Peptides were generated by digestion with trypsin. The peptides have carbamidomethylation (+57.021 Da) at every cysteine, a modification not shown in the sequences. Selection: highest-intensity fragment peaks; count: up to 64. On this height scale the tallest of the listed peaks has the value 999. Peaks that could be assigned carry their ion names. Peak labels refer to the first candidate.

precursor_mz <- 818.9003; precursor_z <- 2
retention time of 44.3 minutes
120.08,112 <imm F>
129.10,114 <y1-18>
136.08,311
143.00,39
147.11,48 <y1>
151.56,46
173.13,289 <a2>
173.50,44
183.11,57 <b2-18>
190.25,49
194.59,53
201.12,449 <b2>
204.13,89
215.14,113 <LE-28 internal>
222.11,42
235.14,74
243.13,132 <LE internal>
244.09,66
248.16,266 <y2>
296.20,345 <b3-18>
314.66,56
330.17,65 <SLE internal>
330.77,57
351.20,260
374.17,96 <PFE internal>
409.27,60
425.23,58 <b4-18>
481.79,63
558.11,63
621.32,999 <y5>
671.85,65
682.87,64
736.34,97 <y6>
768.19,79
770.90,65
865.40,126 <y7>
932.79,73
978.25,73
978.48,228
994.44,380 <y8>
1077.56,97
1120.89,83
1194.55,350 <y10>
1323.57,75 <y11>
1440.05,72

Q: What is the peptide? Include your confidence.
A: LSLESLEEDPFETK
Estimated probability: 0.99